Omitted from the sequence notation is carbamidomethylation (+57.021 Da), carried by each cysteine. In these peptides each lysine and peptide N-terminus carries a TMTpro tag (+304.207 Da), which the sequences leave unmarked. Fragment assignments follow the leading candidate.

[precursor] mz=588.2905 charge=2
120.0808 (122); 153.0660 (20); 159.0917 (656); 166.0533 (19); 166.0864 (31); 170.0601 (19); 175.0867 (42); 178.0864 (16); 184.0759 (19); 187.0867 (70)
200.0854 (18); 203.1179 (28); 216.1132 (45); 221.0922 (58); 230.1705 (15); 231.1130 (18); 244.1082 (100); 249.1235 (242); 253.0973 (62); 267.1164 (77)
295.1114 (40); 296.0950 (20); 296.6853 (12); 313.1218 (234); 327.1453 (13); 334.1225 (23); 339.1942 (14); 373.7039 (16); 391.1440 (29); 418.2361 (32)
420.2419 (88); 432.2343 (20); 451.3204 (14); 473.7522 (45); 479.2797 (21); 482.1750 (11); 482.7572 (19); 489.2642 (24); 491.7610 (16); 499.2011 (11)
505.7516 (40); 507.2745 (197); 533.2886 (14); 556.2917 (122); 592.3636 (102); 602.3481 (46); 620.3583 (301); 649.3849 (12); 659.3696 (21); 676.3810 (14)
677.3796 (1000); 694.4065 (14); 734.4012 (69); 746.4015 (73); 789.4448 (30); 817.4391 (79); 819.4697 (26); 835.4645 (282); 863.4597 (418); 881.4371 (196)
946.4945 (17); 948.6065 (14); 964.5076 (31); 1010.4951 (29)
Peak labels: 166.0864 y1 +F, 313.1218 y2 +M(ox), 499.2011 y3 +W, 420.2419 b1 +D, 507.2745 b2 +S, 620.3583 b3 +L, 677.3796 b4 +G, 863.4597 b5 +W, 1010.4951 b6 +M(ox), 249.1235 y2-CH4SO, 295.1114 y2-H2O, 489.2642 b2-H2O, 602.3481 b3-H2O, 659.3696 b4-H2O, 946.4945 b6-CH4SO, 479.2797 a2, 592.3636 a3, 649.3849 a4, 835.4645 a5, 556.2917 precursor-CH4SO^2, 216.1132 int. GW-CO, 244.1082 int. GW, 334.1225 int. WM(ox), 391.1440 int. GWM(ox), 120.0808 F immonium, 159.0917 W immonium
Candidate peptides:
#1 DSLGWM(ox)F 0.50
#2 DSIGWM(ox)F 0.50
Precursor neutral mass: 1174.566 Da

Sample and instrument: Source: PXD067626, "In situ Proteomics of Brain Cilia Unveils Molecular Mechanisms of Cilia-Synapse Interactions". Source species: Mus musculus. The sample: extract: streptavidin-enriched biotinylated proteins; fraction: fraction 7. Cleavage enzyme: trypsin. Fragment ions were generated by HCD.